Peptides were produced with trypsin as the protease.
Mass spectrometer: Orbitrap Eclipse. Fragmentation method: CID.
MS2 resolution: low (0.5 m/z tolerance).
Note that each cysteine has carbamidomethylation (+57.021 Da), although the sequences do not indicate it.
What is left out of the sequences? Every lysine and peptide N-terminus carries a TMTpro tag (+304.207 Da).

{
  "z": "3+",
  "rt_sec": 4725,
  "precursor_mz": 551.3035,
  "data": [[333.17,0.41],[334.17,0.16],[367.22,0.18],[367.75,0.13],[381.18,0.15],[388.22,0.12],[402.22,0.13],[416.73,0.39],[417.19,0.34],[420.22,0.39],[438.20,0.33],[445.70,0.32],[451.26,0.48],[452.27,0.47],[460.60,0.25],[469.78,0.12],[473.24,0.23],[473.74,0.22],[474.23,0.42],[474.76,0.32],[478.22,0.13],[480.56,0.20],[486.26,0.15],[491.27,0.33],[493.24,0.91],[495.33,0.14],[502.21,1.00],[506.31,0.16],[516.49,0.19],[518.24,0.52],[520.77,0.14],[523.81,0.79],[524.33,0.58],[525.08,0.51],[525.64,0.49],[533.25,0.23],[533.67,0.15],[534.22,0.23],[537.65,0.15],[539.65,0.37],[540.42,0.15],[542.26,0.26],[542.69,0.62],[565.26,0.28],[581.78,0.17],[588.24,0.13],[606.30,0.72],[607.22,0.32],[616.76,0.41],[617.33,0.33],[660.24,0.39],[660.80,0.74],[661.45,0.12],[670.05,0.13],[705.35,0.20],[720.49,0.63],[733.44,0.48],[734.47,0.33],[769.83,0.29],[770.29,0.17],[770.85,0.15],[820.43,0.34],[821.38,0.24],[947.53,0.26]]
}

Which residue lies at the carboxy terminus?
Arginine, written R.

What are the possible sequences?
IFPAVDVDASGTR - 99%

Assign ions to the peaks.
333.17: y3; 420.22: y4; 473.24: y5-H2O; 474.76: b6^2+; 491.27: y5; 523.81: b7^2+; 581.78: b8^2+; 606.30: y6; 607.22: y6 isotope; 616.76: b9^2+; 660.24: b10^2+; 705.35: y7; 733.44: b4; 820.43: y8; 947.53: b6

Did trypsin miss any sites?
None present.

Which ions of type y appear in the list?
y3, y4, y5, y6, y7 and y8.